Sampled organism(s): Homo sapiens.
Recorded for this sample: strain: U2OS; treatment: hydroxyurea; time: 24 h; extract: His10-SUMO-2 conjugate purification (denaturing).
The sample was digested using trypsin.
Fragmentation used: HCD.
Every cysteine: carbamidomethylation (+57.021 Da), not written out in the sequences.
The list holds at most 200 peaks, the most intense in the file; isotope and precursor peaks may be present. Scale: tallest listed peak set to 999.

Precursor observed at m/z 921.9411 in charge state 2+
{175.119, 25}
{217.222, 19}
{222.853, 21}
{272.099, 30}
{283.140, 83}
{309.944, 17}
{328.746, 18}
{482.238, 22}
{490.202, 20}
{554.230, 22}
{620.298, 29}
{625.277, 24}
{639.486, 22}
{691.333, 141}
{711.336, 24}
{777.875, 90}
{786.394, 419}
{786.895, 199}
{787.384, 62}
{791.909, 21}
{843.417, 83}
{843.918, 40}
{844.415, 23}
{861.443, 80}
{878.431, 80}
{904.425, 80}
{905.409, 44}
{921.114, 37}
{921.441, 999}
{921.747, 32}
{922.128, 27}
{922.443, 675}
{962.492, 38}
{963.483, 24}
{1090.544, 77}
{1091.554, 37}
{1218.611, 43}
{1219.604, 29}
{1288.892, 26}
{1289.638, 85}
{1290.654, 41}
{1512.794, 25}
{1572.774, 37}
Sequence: [Carbamyl]-NNPGQAQQTGLATNTER
Confidence: almost certain
Molecular formula: C72H119N27O30
Calculated mass: 1841.8616 Da
Mass error: +3.3 ppm
Intensity explained: 42%
Backbone bonds with an ion: 10 of 16
Organism: Homo sapiens
Residues whose order the peaks leave open: P3-Q5, G10-L11, T13-E16
Labelled peaks: y1 175.119, b2 272.099, int(PGQ) 283.140, int(PGQAQ) 482.238, b5 554.230, y5 620.298, b6 625.277, y6 691.333, y15-NH3²⁺ 777.875, y15²⁺ 786.394, y15²⁺ isotope 786.895, y7-NH3 787.384, y16²⁺ 843.417, y16²⁺ isotope 843.918, y16²⁺ 2nd isotope 844.415, y8 861.443, y9 962.492, y10 1090.544, y10 isotope 1091.554, y11 1218.611, y12 1289.638